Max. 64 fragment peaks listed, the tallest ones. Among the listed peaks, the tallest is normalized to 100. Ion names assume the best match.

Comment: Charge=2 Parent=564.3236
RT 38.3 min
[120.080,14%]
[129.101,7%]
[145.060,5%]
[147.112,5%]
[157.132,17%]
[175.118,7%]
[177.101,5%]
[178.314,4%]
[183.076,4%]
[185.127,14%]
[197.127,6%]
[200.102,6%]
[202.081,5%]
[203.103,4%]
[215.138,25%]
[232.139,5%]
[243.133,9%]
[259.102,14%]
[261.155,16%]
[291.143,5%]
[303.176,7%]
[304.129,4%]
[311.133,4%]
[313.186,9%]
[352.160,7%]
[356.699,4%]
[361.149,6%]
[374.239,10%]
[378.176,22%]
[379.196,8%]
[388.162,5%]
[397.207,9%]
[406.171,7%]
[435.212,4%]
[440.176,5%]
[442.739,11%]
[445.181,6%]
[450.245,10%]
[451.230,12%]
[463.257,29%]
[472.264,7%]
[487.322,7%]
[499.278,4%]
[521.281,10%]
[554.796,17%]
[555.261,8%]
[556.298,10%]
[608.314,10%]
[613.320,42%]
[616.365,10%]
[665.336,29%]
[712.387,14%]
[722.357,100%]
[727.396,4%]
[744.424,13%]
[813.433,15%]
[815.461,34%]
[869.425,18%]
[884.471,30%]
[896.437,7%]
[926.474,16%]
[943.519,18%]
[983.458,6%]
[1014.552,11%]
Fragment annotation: y1 +K = 147.112; y2 +N = 261.155; y3 +I = 374.239; y4 +L = 487.322; y5 +E = 616.365; y6 +Q = 744.424; y7 +A = 815.461; y8 +Q = 943.519; y8^2 = 472.264; y9 +A = 1014.552; b2 +LA = 185.127; b3 +Q = 313.186; y1-18 = 129.101; y6-17 = 727.396; y8-18^2 = 463.257; a2 = 157.132
Match: LAQAQELINK (confidence 99%)
Mods: none
Elemental formula: C49H86N14O16
Calculated monoisotopic mass: 1126.6346 Da
Precursor error: -1.8 ppm
Explained intensity: 27%
Measured neutral mass: 1126.633 Da

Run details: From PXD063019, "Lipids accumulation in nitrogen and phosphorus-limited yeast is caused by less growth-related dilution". The study covers Yarrowia lipolytica and Rhodotorula toruloides. Recorded for this sample: strain: IFO0880; material: cells; method: label-free data-dependent acquisition, Orbitrap Fusion Lumos. Proteins were digested with trypsin. Peptides were fragmented with HCD.